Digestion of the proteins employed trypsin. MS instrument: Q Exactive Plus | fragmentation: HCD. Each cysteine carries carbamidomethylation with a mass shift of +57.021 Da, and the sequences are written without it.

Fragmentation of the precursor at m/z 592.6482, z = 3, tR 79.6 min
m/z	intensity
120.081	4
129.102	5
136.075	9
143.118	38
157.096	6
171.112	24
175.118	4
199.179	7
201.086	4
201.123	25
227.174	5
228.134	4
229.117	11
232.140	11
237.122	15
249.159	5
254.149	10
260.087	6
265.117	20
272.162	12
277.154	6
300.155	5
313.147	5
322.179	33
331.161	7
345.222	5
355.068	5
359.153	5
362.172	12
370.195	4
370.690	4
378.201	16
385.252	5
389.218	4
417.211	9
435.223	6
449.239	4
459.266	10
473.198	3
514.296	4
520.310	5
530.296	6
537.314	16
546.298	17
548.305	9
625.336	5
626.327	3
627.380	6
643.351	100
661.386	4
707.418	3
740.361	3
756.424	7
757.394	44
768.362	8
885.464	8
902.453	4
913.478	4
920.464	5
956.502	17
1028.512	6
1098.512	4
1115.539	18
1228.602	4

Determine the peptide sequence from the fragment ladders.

The precursor at m/z 592.6482, charge 3+, has a neutral mass of 1774.923 Da.

y ions in order from the C-terminus, measured from water plus a proton (19.018):
y1 175.118: +156.100 = R
y2 232.140: +57.022 = G
y3 345.222: +113.082 = L/I
y4 459.266: +114.044 = N
y5 546.298: +87.032 = S
y6 643.351: +97.053 = P
y7 757.394: +114.043 = N
y 913.478: +156.084 = tentatively R, or G + V, order unknown
y 1028.512: +115.034 = D
y 1115.539: +87.027 = S
End of the y ladder to MH+: 660.39 = unidentified residues

b ions read from the N-terminal end; the starting point is a proton (1.007):
b2 171.112: +170.105 = tentatively A + V, or G + L/I, order unknown
b3 272.162: +101.050 = T
b4 435.223: +163.061 = Y
b5 548.305: +113.082 = L/I
b6 661.386: +113.081 = L/I
b 920.464: +259.078 = unidentified residues

From b 920.464, y 913.478 and the neutral mass: 57.00 = G
From b 920.464, y 757.394 and the neutral mass: 99.08 = V

The steps fix [170.105]TYLLSDGVNPSNLGR, where a mass stands for residues that they leave open. L stands for leucine or isoleucine, which have the same mass.

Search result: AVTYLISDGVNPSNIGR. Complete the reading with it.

170.105: AV, 170.106 by calculation
Peptide mass: 1774.921 Da (calculated).

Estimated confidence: firm, 99%
Ion assignments: y6 643.351, y7 757.394, a2 143.118, y6 2+ 322.179, internal VT 201.123, b2 171.112, internal TY 265.117, y11 1115.539, y5 546.298, internal TYL 378.201, internal TY-CO 237.122, b3 272.162, y2 232.140, y4 459.266, b3-H2O 254.149, imm. Y 136.075, b5 548.305, b4-H2O 417.211, internal LI-CO 199.179, internal YL 277.154, b5-H2O 530.296, internal GV 157.096, internal SDG 260.087, y10 1028.512, b4 435.223, internal SDGV 359.153, y6-H2O 625.336, a5 520.310, y3 345.222, b9 920.464, internal GV-CO 129.102, internal LI 227.174, internal YL-CO 249.159, y1 175.118, y9 913.478, b6 661.386, b9-H2O 902.453, y11-NH3 1098.512, internal NI 228.134, y7-H2O 2+ 370.195, y7-NH3 2+ 370.690, y7-NH3 740.361, y6-NH3 626.327